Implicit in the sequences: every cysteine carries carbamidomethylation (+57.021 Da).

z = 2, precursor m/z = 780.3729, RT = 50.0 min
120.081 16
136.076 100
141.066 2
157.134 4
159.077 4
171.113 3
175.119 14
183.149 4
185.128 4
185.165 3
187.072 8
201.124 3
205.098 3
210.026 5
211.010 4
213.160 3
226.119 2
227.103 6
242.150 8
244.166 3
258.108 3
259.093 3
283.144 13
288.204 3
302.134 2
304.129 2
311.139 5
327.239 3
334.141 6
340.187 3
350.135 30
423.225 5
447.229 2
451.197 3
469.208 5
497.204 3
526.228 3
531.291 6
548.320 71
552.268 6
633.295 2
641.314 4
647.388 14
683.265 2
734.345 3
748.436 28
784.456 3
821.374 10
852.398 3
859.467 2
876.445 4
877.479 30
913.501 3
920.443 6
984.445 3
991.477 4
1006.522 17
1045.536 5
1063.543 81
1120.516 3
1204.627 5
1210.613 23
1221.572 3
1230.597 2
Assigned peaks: 175.119 y1 +R; 288.204 y2 +L; 548.320 y4 +PY; 647.388 y5 +V; 748.436 y6 +T; 877.479 y7 +E; 1006.522 y8 +E; 1063.543 y9 +G; 1210.613 y10 +F; 187.072 b2 +AD; 350.135 b3 +Y; 497.204 b4 +F; 683.265 b6 +GE; 531.291 y4-NH3; 859.467 y7-H2O; 1045.536 y9-H2O; 159.077 a2; 469.208 a4; 201.124 TV internal; 205.098 FG internal; 259.093 EE internal; 283.144 YF-CO internal; 311.139 YF internal; 334.141 FGE internal; 120.081 imm. F; 136.076 imm. Y
Proposed peptide: ADYFGEETVPYLR (prob. 99%)
PTMs: none
Formula: C72H102N16O23
Mass error: +0.6 ppm
Backbone bonds with an ion: 10 of 12
Peptide ends: one end was not made by the enzyme
Residues the ladder does not order: A1-D2, P10-Y11

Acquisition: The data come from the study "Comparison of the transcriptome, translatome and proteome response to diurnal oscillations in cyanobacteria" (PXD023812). Species of origin: Synechocystis sp. PCC 6803 substr. GT-I. The enzyme used for digestion was trypsin. Acquired on Q Exactive HF with HCD.